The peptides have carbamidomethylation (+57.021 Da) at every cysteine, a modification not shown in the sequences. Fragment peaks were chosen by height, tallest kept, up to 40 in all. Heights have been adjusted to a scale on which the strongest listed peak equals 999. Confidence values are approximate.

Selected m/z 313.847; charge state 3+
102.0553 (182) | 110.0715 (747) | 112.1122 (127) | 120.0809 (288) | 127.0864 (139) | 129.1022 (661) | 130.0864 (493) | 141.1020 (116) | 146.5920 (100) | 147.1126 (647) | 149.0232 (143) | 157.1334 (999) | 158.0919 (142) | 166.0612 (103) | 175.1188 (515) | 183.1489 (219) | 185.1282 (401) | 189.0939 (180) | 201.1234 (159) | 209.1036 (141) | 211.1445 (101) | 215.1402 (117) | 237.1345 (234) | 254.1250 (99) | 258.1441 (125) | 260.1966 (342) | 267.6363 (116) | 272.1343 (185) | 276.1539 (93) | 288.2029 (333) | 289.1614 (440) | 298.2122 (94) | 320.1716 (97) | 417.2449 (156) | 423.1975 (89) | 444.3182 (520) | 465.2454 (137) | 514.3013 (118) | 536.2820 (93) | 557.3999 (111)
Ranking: no confident match
Precursor neutral mass: 938.519 Da

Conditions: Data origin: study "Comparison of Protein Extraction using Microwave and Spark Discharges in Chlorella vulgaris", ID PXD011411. Sample species: Chlorella vulgaris. Sample conditions: material: whole cells; treatment: spark discharge; extract: pellet; time: directly processed. The proteins underwent trypsin digestion. Mass spectrometer: Q Exactive. Fragmentation method: HCD.